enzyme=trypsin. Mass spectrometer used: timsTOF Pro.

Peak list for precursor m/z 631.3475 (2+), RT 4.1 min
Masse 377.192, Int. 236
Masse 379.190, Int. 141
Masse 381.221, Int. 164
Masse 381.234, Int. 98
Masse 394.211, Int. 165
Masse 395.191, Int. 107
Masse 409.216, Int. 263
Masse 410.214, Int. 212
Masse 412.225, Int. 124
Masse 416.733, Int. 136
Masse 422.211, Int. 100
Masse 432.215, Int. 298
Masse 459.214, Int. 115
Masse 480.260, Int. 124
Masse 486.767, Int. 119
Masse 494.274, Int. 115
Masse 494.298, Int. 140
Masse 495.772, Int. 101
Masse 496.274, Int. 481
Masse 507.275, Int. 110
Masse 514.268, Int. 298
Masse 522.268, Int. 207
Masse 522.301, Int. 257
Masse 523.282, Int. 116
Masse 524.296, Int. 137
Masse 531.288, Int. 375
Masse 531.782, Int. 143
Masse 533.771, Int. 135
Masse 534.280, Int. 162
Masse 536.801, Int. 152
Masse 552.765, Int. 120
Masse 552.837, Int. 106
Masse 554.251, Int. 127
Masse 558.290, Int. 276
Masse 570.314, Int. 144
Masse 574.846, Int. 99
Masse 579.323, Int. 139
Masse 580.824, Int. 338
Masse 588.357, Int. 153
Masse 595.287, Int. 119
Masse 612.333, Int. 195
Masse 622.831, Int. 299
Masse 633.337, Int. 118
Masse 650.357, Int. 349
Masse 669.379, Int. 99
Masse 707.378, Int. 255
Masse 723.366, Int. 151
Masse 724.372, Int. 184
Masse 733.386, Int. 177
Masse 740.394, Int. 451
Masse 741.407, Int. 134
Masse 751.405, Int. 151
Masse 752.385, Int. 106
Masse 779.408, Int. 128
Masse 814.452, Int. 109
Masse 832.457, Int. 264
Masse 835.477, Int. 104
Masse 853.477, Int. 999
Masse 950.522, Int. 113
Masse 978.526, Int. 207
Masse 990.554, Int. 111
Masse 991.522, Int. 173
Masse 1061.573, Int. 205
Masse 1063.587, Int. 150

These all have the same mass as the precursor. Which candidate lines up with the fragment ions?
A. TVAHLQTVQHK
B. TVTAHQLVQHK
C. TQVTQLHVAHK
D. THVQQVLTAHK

Candidate A, TVAHLQTVQHK. Counting the matched b and y ions gives 13 for A, 6 for B, 3 for C and 2 for D.

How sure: 99%
Matched peaks: [(381.221, "a4"), (409.216, "b4"), (412.225, "y3"), (416.733, "b8-18(2+)"), (486.767, "y8-18(2+)"), (494.274, "y4-17"), (495.772, "y8(2+)"), (522.301, "b5"), (531.288, "y9(2+)"), (558.290, "b10(2+)"), (580.824, "y10(2+)"), (612.333, "y5"), (622.831, "prec-17(2+)"), (633.337, "b6-17"), (650.357, "b6"), (723.366, "y6-17"), (733.386, "b7-18"), (740.394, "y6"), (751.405, "b7"), (832.457, "b8-18"), (835.477, "y7-18"), (853.477, "y7"), (978.526, "b9"), (990.554, "y8"), (1061.573, "y9")]